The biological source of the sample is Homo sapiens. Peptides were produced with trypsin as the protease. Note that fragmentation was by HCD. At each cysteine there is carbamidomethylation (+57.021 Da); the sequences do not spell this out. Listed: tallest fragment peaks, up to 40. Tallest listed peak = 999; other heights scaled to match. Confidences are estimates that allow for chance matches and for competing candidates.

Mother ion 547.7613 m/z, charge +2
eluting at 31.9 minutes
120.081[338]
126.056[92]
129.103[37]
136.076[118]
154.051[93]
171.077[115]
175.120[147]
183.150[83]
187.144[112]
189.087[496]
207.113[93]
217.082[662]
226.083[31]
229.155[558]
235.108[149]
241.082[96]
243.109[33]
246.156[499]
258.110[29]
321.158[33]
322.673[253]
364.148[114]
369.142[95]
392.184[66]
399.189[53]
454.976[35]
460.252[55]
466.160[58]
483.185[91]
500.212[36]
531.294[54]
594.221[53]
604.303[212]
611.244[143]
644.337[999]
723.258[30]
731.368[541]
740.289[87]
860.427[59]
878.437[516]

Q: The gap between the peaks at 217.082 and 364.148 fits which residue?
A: The spacing comes out at 147.066. That corresponds to phenylalanine (F), residue mass 147.068.

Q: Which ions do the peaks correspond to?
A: y1+ at 175.120, y2+ at 246.156, y4+ at 460.252, y6+ at 644.337, y6++ at 322.673, y7+ at 731.368, y8+ at 878.437, b2+ at 217.082, b3+ at 364.148, y8-H2O+ at 860.427, a2+ at 189.087, internal-FS-CO at 207.113, internal-FS at 235.108, internal-PSVD at 399.189, imm. F at 120.081

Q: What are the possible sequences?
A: SEFSPSVDAR 99%

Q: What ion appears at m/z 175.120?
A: That peak, m/z 175.120, is y1+: the last residue (R), charge 1+.

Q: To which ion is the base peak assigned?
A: The ion observed at m/z 644.337 is y6+. It represents the last 6 residues (PSVDAR), charge 1+.

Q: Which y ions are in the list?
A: y1, y2, y4, y6, y7 and y8.